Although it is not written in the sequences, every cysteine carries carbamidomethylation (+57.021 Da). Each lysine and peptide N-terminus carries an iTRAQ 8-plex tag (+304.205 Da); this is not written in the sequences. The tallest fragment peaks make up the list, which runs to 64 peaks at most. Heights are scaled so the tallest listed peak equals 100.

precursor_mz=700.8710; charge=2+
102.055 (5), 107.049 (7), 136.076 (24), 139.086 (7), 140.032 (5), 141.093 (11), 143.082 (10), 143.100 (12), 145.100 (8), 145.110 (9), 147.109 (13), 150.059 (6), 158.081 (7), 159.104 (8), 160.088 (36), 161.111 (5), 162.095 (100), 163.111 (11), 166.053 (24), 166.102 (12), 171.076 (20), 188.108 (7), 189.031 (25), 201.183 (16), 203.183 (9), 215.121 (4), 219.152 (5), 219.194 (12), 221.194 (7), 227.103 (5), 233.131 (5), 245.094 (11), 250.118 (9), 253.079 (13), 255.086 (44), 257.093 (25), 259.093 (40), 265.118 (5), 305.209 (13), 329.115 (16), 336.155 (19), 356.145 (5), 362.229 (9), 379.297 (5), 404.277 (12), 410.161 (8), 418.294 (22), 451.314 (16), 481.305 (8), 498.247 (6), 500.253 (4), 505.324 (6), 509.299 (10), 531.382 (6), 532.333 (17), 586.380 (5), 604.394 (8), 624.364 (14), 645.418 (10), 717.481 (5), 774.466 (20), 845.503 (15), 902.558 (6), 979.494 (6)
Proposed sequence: LNLEAINYM[Oxidation]
ID confidence: 99%
Other contenders: -
Elemental formula: C55[13C]7H101N14[15N]O19S
Taxon: Homo sapiens
Neutral mass: 1399.727 Da
Peptide ends: one end was not made by the enzyme
Residues whose order the peaks leave open: I6-N7
Peak identities:
ion	m/z
immonium E	102.06
immonium Y	136.08
y1+	166.05
y2-CH4SO+	265.12
tag ion	305.21
y2+	329.12
b1+	418.29
b2+	532.33
b3+	645.42
b4+	774.47
b5+	845.50

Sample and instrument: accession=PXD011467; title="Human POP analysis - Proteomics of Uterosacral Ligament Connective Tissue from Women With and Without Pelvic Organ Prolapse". The biological source of the sample is Homo sapiens. The sample: material: uterosacral ligament connective tissue. The digestion used trypsin. The data come from Q Exactive.